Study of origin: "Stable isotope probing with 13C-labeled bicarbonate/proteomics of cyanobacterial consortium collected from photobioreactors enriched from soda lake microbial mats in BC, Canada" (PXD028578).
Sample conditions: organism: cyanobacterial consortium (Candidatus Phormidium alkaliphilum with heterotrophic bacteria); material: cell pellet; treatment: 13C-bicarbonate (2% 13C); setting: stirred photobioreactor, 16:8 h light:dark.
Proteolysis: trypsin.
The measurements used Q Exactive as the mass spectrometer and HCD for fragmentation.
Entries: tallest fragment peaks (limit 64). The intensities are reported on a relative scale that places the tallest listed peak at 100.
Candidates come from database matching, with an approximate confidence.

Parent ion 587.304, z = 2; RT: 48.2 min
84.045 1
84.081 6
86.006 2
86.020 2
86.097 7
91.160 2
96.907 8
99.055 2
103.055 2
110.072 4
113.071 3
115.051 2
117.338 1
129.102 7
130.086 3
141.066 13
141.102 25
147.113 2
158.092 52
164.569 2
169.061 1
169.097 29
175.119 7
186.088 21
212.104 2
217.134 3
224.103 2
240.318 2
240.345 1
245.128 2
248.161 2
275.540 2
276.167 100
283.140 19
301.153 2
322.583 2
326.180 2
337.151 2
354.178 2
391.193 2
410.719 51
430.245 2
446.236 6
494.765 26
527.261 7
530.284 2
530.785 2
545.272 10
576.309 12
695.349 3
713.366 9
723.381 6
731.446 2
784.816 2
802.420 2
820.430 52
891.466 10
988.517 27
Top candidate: NAPAPFGKDTR
Certainty: almost certain, 99%
Elemental formula: C51H80N16O16
Calculated monoisotopic mass: 1172.5938 Da
Measured neutral mass: 1172.593 Da
Order taken from the database: G7-K8
Peak identities: 84.081 = immonium K-NH3; 141.102 = int AP-CO; 158.092 = a2; 169.061 = b2-NH3; 169.097 = int AP; 175.119 = y1; 186.088 = b2; 217.134 = int PF-CO; 245.128 = int PF; 276.167 = y2; 283.140 = b3; 301.153 = int GKD; 326.180 = a4; 337.151 = b4-NH3; 354.178 = b4; 391.193 = y3; 410.719 = y7^2+; 430.245 = int PFGK; 446.236 = y8^2+; 494.765 = y9^2+; 530.284 = y10^2+; 545.272 = int PFGKD; 576.309 = y5; 723.381 = y6; 802.420 = y7-H2O; 820.430 = y7; 891.466 = y8; 988.517 = y9